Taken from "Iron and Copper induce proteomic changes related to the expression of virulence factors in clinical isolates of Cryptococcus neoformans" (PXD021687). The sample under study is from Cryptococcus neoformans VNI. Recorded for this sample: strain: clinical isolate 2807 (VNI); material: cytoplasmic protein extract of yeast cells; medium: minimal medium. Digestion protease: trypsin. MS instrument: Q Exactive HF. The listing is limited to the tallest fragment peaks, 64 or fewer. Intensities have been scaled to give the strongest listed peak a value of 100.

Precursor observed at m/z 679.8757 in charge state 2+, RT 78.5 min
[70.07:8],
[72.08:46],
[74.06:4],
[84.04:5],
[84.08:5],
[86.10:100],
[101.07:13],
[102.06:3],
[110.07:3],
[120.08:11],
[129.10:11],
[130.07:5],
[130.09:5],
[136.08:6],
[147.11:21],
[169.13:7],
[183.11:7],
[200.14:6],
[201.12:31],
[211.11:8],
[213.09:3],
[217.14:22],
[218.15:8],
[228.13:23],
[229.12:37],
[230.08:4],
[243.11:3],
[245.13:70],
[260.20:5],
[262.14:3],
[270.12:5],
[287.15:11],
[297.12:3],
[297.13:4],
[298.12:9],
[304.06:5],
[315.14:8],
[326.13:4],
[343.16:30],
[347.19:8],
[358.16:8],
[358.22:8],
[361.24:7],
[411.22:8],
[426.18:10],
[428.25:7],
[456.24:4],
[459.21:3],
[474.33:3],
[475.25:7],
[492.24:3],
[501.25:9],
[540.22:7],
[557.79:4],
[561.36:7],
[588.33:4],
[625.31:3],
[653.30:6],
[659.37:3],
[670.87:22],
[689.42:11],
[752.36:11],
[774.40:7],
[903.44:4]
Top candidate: QWQNIQSLTIK (prob. 99%)
Mods: none
Formula: C61H99N17O18
Share of listed intensity explained: 37%
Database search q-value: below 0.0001
Protein: Ribosomal protein (CNAG_02144, J9VQI1)
Protein positions: 206-216
Protein's organism: Cryptococcus neoformans
Measured neutral mass: 1357.737 Da
Residues whose order the peaks leave open: Q1-W2, Q3-I5
Fragment ions: 74.06 imm(T); 84.04 imm(Q-NH3); 84.08 imm(K-NH3); 86.10 imm(L/I); 101.07 a1; 129.10 y1-H2O; 130.09 y1-NH3; 147.11 y1; 260.20 y2; 287.15 a2; 297.13 b2-H2O; 298.12 b2-NH3; 315.14 b2; 361.24 y3; 426.18 b3-NH3; 474.33 y4; 540.22 b4-NH3; 561.36 y5; 653.30 b5-NH3; 670.87 precursor-H2O^2+; 689.42 y6